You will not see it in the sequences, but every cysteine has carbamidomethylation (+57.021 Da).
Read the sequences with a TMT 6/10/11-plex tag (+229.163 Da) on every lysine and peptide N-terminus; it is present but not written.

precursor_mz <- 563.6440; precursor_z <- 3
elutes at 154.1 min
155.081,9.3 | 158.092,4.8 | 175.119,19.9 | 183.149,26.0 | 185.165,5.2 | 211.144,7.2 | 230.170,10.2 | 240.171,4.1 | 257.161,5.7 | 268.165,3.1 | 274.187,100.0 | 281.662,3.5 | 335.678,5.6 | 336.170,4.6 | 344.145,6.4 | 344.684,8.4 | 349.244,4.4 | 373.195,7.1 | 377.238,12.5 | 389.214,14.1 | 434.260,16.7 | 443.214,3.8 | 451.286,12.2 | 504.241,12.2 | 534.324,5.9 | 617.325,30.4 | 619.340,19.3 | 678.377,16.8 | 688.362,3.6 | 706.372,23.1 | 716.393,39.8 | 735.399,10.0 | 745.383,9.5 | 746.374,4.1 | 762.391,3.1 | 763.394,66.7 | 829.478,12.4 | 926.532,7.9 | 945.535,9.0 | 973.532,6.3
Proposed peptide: FGQGSGPIVLDDVR
Estimated confidence: 0.99
Modified residues: only the fixed ones
Formula: C72[13C]4H122N19[15N]O23
Precursor mass error: +0.3 ppm
Intensity explained: 91%
Bonds covered: 12 of 13
Measured neutral mass: 1687.910 Da
Fragment assignments:
m/z 155.081: int GP
m/z 158.092: y1-NH3
m/z 175.119: y1
m/z 183.149: int PI-CO
m/z 211.144: int PI
m/z 230.170: intact tag
m/z 257.161: y2-NH3
m/z 268.165: int GPI
m/z 274.187: y2
m/z 344.145: int LDD
m/z 349.244: a1
m/z 377.238: b1
m/z 389.214: y3
m/z 434.260: b2
m/z 443.214: int VLDD
m/z 504.241: y4
m/z 534.324: a3
m/z 617.325: y5
m/z 619.340: b4
m/z 678.377: a5
m/z 688.362: b5-H2O
m/z 706.372: b5
m/z 716.393: y6
m/z 735.399: a6
m/z 745.383: b6-H2O
m/z 746.374: b6-NH3
m/z 763.394: b6
m/z 829.478: y7
m/z 926.532: y8
m/z 945.535: a8
m/z 973.532: b8

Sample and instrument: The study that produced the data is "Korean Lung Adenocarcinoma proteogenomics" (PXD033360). In terms of species, the sample is from Homo sapiens. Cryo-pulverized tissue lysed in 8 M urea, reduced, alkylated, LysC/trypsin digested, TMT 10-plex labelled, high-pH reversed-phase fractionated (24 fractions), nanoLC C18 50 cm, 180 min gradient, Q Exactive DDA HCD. Recorded for this sample: material: lung tissue; clinical group: never-smoker lung adenocarcinoma without EGFR or ALK alteration; extract: tryptic peptides, high-pH reversed-phase fraction, global proteome; fraction: 18. Protein digestion was performed with trypsin. Spectra were recorded on Q Exactive using HCD fragmentation.